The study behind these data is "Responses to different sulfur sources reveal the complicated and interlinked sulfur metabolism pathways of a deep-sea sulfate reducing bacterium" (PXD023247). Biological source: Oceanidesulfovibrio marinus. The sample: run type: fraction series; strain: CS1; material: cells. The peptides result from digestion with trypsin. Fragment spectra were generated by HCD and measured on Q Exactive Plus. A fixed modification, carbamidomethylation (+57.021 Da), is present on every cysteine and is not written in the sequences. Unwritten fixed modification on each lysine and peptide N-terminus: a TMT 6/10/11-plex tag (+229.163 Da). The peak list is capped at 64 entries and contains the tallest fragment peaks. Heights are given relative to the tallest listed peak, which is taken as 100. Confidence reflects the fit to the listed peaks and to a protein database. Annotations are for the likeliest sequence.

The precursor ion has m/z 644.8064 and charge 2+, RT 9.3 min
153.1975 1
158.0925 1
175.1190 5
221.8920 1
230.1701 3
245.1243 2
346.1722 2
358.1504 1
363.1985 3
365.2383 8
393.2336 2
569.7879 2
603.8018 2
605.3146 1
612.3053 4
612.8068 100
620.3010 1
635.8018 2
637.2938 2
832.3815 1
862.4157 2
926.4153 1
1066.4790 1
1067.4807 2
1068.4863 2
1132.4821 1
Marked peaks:
175.12 → y1 +R
363.20 → y3 +TS
620.30 → y5 +QE
393.23 → b1 +Y
926.42 → b5
158.09 → y1-NH3
245.12 → y2-NH3
346.17 → y3-NH3
832.38 → y7-CH4SO
605.31 → b3-CH4SO
862.42 → b5-CH4SO
365.24 → a1
612.81 → precursor-CH4SO++
635.80 → precursor-H2O++
230.17 → whole tag
Best hit: YM[Oxidation]EQETSR - 0.99
PTMs: oxidation on M2 | Formula: C50[13C]4H86N13[15N]O20S | Monoisotopic mass: 1287.5968 Da | Error: +1.1 ppm | Taxon: Oceanidesulfovibrio marinus